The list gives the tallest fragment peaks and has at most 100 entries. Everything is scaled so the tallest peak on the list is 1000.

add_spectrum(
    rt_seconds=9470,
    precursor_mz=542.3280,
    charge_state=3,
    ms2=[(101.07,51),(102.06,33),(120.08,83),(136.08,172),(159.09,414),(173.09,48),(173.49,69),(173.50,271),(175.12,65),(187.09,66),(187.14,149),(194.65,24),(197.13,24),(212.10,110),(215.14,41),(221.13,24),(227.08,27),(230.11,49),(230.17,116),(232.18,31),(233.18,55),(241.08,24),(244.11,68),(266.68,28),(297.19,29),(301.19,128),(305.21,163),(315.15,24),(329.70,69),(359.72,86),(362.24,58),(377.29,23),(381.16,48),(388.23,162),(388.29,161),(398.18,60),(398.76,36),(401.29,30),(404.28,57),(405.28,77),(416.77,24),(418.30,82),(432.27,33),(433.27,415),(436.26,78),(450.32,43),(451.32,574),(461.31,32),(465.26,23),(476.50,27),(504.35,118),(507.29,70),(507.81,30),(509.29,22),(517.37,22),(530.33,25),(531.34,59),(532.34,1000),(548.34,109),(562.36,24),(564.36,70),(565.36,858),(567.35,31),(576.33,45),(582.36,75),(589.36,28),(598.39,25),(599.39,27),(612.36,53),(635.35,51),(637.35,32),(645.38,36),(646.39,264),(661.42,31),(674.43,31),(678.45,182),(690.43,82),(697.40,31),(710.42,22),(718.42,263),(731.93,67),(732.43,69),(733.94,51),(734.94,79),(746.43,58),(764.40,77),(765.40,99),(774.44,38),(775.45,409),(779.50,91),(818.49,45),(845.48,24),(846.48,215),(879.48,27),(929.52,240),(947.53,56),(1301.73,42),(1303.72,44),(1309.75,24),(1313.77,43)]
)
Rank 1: (+304.21)-GAVWGATLNK(+304.21)
Conf.: high
Theoretical neutral mass: 1623.9594 Da; Cleavages seen: 9 of 9; Neutral mass: 1623.962 Da
Peaks accounted for: 159.09 = immonium W | 173.09 = int. AT | 187.14 = int. TL-CO | 197.13 = int. TL-H2O | 212.10 = int. GAT-H2O | 215.14 = int. TL | 230.11 = int. GAT | 244.11 = int. WG | 305.21 = cleaved tag | 315.15 = int. WGA | 362.24 = b1+ | 405.28 = a2+ | 416.77 = y5-H2O++ | 433.27 = b2+ | 451.32 = y1+ | 504.35 = a3+ | 532.34 = b3+ | 548.34 = y2-NH3+ | 565.36 = y2+ | 661.42 = y3-NH3+ | 678.45 = y3+ | 690.43 = a4+ | 718.42 = b4+ | 775.45 = b5+ | 779.50 = y4+ | 818.49 = a6+ | 846.48 = b6+ | 929.52 = b7-H2O+ | 947.53 = b7+

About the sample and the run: Taxonomy: Mus musculus. The digesting enzyme was trypsin. How were the spectra acquired? On Orbitrap Fusion, using HCD.